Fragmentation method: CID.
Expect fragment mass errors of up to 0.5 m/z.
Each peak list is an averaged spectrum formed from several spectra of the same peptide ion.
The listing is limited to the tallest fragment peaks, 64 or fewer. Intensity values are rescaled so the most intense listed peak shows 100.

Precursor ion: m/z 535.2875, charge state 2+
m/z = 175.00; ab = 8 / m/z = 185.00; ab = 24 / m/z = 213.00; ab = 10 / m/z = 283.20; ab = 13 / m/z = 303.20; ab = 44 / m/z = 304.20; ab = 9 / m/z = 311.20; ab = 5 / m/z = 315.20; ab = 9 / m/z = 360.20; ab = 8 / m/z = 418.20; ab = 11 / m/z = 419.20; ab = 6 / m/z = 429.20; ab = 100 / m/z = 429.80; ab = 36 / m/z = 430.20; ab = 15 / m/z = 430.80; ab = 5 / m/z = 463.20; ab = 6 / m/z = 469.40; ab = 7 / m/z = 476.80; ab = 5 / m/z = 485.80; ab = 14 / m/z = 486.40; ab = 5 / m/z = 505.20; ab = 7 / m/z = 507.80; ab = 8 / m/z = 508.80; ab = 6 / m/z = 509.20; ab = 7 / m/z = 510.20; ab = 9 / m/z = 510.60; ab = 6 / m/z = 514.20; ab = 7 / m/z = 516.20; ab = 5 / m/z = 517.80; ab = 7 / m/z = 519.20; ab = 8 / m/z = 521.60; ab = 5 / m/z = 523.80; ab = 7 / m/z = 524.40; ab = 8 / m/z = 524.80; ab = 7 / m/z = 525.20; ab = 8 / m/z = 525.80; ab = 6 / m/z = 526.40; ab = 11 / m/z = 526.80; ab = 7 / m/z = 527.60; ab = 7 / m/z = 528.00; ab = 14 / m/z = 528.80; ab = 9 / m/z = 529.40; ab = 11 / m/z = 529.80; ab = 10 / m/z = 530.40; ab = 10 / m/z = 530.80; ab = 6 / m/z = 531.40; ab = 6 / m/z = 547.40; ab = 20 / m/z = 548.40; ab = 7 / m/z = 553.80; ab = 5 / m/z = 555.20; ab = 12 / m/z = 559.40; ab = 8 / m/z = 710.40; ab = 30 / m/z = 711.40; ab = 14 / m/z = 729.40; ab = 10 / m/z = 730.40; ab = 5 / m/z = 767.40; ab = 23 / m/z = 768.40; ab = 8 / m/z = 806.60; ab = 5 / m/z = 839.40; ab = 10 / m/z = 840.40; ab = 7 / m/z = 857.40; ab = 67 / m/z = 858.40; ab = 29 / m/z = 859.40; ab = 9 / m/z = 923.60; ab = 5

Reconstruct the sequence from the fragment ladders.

The precursor sits at m/z 535.2875 with charge 2+, so the neutral mass is 1068.560 Da.

y fragments, read from the C-terminus, starting with one water and one proton (19.018):
y2 303.20: +284.18 = perhaps F + H, or H + M(+15.99), or K/Q + R (order unknown)
y3 418.20: +115.00 = D
y4 547.40: +129.20 = E
y5 710.40: +163.00 = Y
y6 857.40: +147.00 = F
MH+ - last y ion: 212.17 = perhaps D + P, or L/I + V (order unknown)

b ladder as read from the N-terminus, with a proton (1.007) as the base:
b2 213.00: +211.99 = perhaps D + P, or L/I + V (order unknown)
b3 360.20: +147.20 = F
b? 767.40: +407.20 = a gap (residues unknown)
b? 923.60: +156.20 = R
End of the b ladder to MH+ - H2O: 127.96 = K/Q

So far the sequence reads (211.99 Da)FYEDR(K/Q), with masses in place of the unread parts.

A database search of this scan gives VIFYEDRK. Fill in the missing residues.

The gap of 211.99 is VI, calculated 212.152.
Peptide mass: 1068.560 Da (calculated).

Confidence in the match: 99%
What each peak is: 429.20 = y6++ | 857.40 = y6 | 303.20 = y2 | 710.40 = y5 | 858.40 = y6 M+1 | 185.00 = a2 | 767.40 = b6 | 547.40 = y4 | 711.40 = y5 M+1 | 485.80 = y7++ | 526.40 = p-H2O++ | 418.20 = y3 | 213.00 = b2 | 839.40 = y6-H2O | 768.40 = b6 M+1 | 360.20 = b3 | 548.40 = y4 M+1 | 505.20 = b4-H2O | 923.60 = b7